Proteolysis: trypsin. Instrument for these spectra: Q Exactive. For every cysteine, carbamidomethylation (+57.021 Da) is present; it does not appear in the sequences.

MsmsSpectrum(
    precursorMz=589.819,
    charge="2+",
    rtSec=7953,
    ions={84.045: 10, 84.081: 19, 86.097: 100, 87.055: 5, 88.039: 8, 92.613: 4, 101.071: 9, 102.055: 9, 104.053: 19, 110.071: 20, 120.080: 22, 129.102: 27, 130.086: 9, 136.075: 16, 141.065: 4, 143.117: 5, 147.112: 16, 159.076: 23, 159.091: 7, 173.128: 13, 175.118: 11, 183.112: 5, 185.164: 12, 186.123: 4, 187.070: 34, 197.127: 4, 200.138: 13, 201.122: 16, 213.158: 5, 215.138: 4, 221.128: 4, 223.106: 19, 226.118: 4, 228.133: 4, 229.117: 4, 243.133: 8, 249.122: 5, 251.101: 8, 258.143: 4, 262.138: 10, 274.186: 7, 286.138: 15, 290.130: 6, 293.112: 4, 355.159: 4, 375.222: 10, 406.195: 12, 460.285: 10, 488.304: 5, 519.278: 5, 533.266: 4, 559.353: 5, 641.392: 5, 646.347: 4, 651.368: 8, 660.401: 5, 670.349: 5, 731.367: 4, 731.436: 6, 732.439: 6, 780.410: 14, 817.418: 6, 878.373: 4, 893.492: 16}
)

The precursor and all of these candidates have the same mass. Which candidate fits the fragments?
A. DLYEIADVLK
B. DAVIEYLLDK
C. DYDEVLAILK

Select B (DAVIEYLLDK).

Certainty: 0.99
Annotated peaks: 84.045 = imm E-H2O, 84.081 = imm K-NH3, 86.097 = imm L/I, 88.039 = a1, 102.055 = imm E, 129.102 = y1-H2O, 130.086 = y1-NH3, 136.075 = imm Y, 147.112 = y1, 159.076 = a2, 185.164 = int(VI-CO), 187.070 = b2, 201.122 = int(LD-CO), 213.158 = int(VI), 215.138 = int(IE-CO), 229.117 = int(LD), 243.133 = int(IE), 258.143 = a3, 262.138 = y2, 286.138 = b3, 293.112 = int(EY), 375.222 = y3, 406.195 = int(IEY), 488.304 = y4, 519.278 = int(IEYL), 651.368 = y5, 780.410 = y6, 893.492 = y7
Probably mixed in: KFTPQEVAMATVTALR, 3+, precursor 588.32. Ions: 175.118 = y1, 460.285 = y4, 559.353 = y5, 660.401 = y6, 731.367 = b6, 731.436 = y7